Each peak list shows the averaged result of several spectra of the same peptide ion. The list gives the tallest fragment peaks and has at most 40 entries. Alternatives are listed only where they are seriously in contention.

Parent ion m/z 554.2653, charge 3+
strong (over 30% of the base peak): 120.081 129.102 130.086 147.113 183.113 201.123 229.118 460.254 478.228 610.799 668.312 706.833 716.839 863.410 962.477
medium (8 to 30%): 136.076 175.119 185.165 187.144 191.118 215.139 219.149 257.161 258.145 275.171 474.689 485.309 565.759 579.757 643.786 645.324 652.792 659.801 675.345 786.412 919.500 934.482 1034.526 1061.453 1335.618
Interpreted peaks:
| m/z | ion |
|---|---|
| 147.11 | y1 |
| 275.17 | y2 |
| 485.31 | y4 |
| 919.50 | y7 |
| 460.25 | y7++ |
| 1034.53 | y8 |
| 610.80 | y10++ |
| 1335.62 | y11 |
| 668.31 | y11++ |
| 716.84 | y12++ |
| 478.23 | y12+++ |
| 229.12 | b2 |
| 129.10 | y1-H2O |
| 130.09 | y1-NH3 |
| 257.16 | y2-H2O |
| 258.15 | y2-NH3 |
| 659.80 | y11-NH3++ |
| 201.12 | a2 |
| 136.08 | imm(Y) |
Best candidate: IDPN[+0.9840]GEN[+0.9840]DRYPLQK [very strong, 99%]
PTMs: deamidation on N4 and deamidation on N7
Formula: C71H109N19O27
Share of listed intensity explained: 64%
Backbone bonds with an ion: 8 of 13
Protein: NADH-quinone oxidoreductase subunit B (nuoB, P0AFC7)
Residues: 8-21
Taxon: Escherichia coli
Order not shown by the fragments: I1-D2, G5-E6, D8-Y10, P11-L12

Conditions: Sample from Escherichia coli. Peptide fragmentation: HCD.